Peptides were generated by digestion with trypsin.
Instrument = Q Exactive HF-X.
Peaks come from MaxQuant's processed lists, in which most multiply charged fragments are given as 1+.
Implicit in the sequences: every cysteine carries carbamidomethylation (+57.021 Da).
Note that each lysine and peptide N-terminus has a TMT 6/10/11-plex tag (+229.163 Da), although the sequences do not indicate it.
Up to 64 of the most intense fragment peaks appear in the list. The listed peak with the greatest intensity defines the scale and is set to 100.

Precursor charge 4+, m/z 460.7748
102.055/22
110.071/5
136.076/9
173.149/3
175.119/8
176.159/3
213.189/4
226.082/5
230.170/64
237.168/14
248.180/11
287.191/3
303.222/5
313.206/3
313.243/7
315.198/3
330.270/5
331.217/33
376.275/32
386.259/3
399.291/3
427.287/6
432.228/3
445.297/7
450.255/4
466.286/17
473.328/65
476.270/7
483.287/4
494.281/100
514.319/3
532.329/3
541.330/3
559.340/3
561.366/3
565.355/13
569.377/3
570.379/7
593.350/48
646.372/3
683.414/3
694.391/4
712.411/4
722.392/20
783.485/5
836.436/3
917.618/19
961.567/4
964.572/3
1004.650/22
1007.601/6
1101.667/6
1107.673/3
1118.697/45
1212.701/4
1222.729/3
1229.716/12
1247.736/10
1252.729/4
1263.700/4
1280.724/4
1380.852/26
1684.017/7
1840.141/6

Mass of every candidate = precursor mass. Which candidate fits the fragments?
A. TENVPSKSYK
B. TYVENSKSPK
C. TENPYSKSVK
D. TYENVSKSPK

Option B: TYVENSKSPK. Matches among the b and y ions: 3 for A, 13 for B, 3 for C and 9 for D.

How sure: firm, 99%
Fragment ions:
- 376.275: y1
- 473.328: y2
- 237.168: y2^2
- 917.618: y4
- 1004.650: y5
- 1118.697: y6
- 1247.736: y7
- 331.217: b1
- 494.281: b2
- 593.350: b3
- 722.392: b4
- 836.436: b5
- 1280.724: b7
- 1101.667: y6-NH3
- 1229.716: y7-H2O
- 476.270: b2-H2O
- 1263.700: b7-NH3
- 303.222: a1
- 466.286: a2
- 565.355: a3
- 1252.729: a7
- 427.287: int. SK-H2O
- 445.297: int. SK
- 514.319: int. SKS-H2O
- 532.329: int. SKS
- 541.330: int. NSK-H2O
- 559.340: int. NSK
- 646.372: int. NSKS
- 102.055: immonium E
- 136.076: immonium Y
- 230.170: cleaved tag